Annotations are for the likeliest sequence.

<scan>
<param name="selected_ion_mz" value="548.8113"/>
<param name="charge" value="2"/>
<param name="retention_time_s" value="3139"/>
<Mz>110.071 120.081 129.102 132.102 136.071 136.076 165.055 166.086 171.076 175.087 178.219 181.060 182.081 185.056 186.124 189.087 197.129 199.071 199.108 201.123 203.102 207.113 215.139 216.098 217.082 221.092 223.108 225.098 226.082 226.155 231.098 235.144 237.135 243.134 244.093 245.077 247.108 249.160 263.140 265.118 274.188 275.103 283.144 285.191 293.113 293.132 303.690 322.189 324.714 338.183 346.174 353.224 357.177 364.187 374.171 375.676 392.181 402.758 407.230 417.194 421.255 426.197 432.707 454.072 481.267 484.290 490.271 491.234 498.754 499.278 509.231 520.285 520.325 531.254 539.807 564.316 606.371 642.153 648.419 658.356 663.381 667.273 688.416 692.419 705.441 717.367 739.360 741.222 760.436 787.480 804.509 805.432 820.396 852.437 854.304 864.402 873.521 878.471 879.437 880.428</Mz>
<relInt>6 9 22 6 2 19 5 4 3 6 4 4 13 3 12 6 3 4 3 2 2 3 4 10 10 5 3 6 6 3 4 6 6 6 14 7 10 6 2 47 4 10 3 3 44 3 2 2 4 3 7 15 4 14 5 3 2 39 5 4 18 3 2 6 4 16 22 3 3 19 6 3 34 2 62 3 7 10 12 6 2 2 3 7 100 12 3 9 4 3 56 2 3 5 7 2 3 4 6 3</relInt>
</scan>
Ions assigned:
274.19 → y2 +RV
421.26 → y3 +F
520.33 → y4 +V
648.42 → y5 +K
324.71 → y5++
705.44 → y6 +G
353.22 → y6++
804.51 → y7 +V
402.76 → y7++
484.29 → y8++ +Y
293.11 → b2 +EY
392.18 → b3 +V
490.27 → b8++
688.42 → y6-NH3
787.48 → y7-NH3
275.10 → b2-H2O
374.17 → b3-H2O
658.36 → b6-H2O
805.43 → b7-H2O
481.27 → b8-H2O++
265.12 → a2
364.19 → a3
539.81 → precursor-H2O++
186.12 → internal-GK
235.14 → internal-YV-CO
263.14 → internal-YV
285.19 → internal-VGK
120.08 → immonium F
136.08 → immonium Y
Candidate peptides:
1. EYVGKVFRV (prob. 99%)
Mods: none | Elemental formula: C52H81N13O13 | Cleavages seen: 8 of 8 | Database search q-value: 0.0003 | Observed mass: 1095.608 Da | Stretches of unproven order: none
Likely co-fragmented peptide: SHLPQQLKF (2+, m/z 549.31): y1 166.09, b2 225.10, b3 338.18, y5 663.38, y6 760.44, y7 873.52

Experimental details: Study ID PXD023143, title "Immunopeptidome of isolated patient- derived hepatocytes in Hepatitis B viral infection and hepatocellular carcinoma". The biological source of the sample is Homo sapiens. Conditions of this sample: extract: HLA-I bound peptides (immunoprecipitation). The workflow contained no protease digestion step. The instrument in this experiment was Orbitrap Fusion Lumos; ions were fragmented by HCD.